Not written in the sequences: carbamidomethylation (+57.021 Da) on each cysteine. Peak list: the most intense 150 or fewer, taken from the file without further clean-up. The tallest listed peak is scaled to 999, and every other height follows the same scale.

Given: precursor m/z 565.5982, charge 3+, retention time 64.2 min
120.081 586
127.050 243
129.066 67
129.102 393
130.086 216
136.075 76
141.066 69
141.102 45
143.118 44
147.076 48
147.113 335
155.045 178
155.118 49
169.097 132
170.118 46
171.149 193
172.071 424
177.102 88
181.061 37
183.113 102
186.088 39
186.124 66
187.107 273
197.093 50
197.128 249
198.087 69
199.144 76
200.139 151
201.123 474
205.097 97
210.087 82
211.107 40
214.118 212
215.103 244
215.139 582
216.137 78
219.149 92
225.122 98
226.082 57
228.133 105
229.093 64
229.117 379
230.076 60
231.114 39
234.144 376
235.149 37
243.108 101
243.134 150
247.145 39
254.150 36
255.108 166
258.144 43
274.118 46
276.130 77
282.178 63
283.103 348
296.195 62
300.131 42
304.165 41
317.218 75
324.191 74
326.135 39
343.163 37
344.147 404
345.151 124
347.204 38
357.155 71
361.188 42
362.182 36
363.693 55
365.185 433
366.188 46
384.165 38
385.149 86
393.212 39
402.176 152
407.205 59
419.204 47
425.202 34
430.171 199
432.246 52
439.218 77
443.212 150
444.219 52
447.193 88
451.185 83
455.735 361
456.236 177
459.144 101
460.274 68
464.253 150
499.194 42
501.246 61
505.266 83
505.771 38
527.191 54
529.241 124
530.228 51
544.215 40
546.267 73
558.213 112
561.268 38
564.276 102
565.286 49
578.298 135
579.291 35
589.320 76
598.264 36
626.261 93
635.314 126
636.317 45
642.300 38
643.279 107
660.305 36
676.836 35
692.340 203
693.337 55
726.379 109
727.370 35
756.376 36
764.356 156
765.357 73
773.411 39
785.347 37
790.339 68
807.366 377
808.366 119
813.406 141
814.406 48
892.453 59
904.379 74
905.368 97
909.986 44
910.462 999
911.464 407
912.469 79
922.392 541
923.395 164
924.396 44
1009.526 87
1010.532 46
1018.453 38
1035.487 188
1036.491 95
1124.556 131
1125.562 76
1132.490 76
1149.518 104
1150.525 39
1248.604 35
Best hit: GNAGFVNLDDNNVMSK
Confidence: very high
Modifications: none
Molecular formula: C70H111N21O26S
Intensity explained: 39%
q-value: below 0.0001
Source protein: Maltose/maltodextrin ABC transporter, sugar-binding protein MalX (malX, Q8DT28)
Taxon: Streptococcus mutans
Measured neutral mass: 1693.773 Da
Annotated peaks: y1 +K = 147.113, y2 +S = 234.144, y3 +M = 365.185, y4 +V = 464.253, y5 +N = 578.298, y6 +N = 692.340, y7 +D = 807.366, y8 +D = 922.392, y10 +NL = 1149.518, b2 +GN = 172.071, b3 +A = 243.108, b4 +G = 300.131, b5 +F = 447.193, b6 +V = 546.267, b7 +N = 660.305, y1-H2O = 129.102, y1-NH3 = 130.086, y2-H2O = 216.137, y5-NH3 = 561.268, y7-NH3 = 790.339, y8-H2O = 904.379, y8-NH3 = 905.368, y9-NH3 = 1018.453, y10-NH3 = 1132.490, b2-NH3 = 155.045, b3-NH3 = 226.082, b4-NH3 = 283.103, b5-NH3 = 430.171, b6-NH3 = 529.241, b7-H2O = 642.300, b7-NH3 = 643.279, a5 = 419.204, int(GFV) = 304.165, int(NLD) = 343.163, int(LDD) = 344.147, int(FVN) = 361.188, int(DDNN) = 459.144, imm(F) = 120.081, y2 isotope = 235.149, int(LDD) isotope = 345.151, y3 isotope = 366.188, y7 isotope = 808.366, y8 isotope = 923.395, y8 2nd isotope = 924.396, y10 isotope = 1150.525
Likely co-fragmented peptide: ELVDIDVPSHELAEK, 3+, precursor 565.29. Ions: b2 = 243.134, y4 = 460.274, y5 = 589.320, y6 = 726.379, y7 = 813.406, y8 = 910.462, y9 = 1009.526, y10 = 1124.556

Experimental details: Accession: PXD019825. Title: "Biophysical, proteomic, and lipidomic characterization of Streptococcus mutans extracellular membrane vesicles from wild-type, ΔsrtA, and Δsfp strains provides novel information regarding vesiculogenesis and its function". The sample comes from Streptococcus mutans serotype C. Sample conditions: material: cytoplasmic membrane; medium: Terleckyj defined medium; genotype: srtA deletion. Digestion protease: trypsin. Note that the instrument was Q Exactive HF.